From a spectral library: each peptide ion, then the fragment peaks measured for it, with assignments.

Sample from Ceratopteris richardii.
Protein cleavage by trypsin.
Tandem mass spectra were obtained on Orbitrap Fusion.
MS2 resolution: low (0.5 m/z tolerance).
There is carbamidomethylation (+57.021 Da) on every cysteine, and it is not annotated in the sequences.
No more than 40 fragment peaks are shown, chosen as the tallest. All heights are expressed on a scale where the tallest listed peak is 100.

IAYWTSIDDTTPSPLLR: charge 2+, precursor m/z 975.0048
682.45: 100% [y(6)];
683.44: 22% [y(6) iso1];
783.55: 32% [y(7)];
801.54: 23% [y(14) 2+];
803.04: 13%;
817.38: 16% [b(7)-H2O];
864.64: 14%;
878.63: 15%;
882.80: 39% [y(15) 2+];
884.55: 21% [y(8)];
913.56: 12%;
921.45: 16%;
931.75: 20%;
948.67: 13%;
950.44: 12% [b(8)];
956.32: 18%;
956.93: 23%;
957.55: 40%;
960.32: 13%;
962.91: 42%;
963.88: 19%;
999.53: 28% [y(9)];
1020.30: 13%;
1081.74: 15%;
1114.58: 75% [y(10)];
1115.62: 31% [y(10) iso1];
1148.14: 11%;
1166.60: 14% [b(10)];
1182.09: 17%;
1227.73: 19% [y(11)];
1231.63: 21%;
1249.65: 40% [b(11)-H2O];
1267.50: 15% [b(11)];
1314.75: 38% [y(12)];
1315.71: 31% [y(12) iso1];
1415.79: 24% [y(13)];
1416.77: 18% [y(13) iso1];
1421.36: 31%;
1422.39: 25%;
1423.22: 12%
Assignment confidence: almost certain

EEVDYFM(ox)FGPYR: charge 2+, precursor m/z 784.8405
435.14: 44% [y(3)];
454.97: 27% [b(4)-H2O];
492.14: 85% [y(4)];
493.07: 18% [y(4) iso1];
610.42: 19%;
618.14: 38% [b(5)-H2O];
637.38: 14%;
639.16: 59% [y(5)];
640.11: 34%;
655.78: 43% [y(10) 2+];
722.20: 51%;
723.19: 25%;
743.73: 16%;
764.23: 15%;
765.08: 23% [b(6)-H2O];
766.24: 29%;
767.12: 32%;
775.27: 18%;
776.17: 14%;
906.21: 15%;
912.11: 35% [b(7)-H2O];
913.11: 18% [b(7)-H2O iso1];
930.16: 18% [b(7)];
933.20: 100% [y(7)];
934.18: 63% [y(7) iso1];
990.89: 51%;
991.93: 18%;
1077.13: 20% [b(8)];
1078.13: 14% [b(8) iso1];
1096.23: 36% [y(8)];
1097.23: 25% [y(8) iso1];
1106.24: 15% [a(9)];
1116.07: 15%;
1134.14: 18% [b(9)];
1135.18: 14% [b(9) iso1];
1211.23: 37% [y(9)];
1212.17: 41%;
1310.33: 17% [y(10)];
1311.34: 14% [y(10) iso1];
1340.37: 19%
Assignment confidence: almost certain

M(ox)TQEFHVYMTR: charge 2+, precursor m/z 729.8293
519.94: 6%;
529.18: 8%;
564.38: 7%;
570.23: 26% [y(4)];
571.25: 10% [y(4) iso1];
596.55: 7%;
597.41: 13%;
634.44: 6%;
651.47: 6%;
656.51: 6% [y(10) 2+];
659.61: 6%;
669.47: 12% [y(5)];
671.73: 6%;
675.46: 15%;
676.34: 8%;
684.42: 15%;
687.31: 9%;
688.95: 19%;
697.99: 100%;
698.90: 9%;
708.36: 7%;
711.47: 33%;
712.48: 27%;
714.34: 6%;
717.24: 6%;
717.98: 12%;
718.78: 9%;
720.58: 14%;
721.24: 35% [parent-H2O 2+];
790.23: 9% [b(6)];
793.61: 24%;
794.51: 10%;
806.39: 26% [y(6)];
848.33: 13%;
889.34: 16% [b(7)];
953.46: 22% [y(7)];
954.42: 6% [y(7) iso1];
1082.47: 9% [y(8)];
1083.50: 11%;
1332.53: 7%
Assignment confidence: almost certain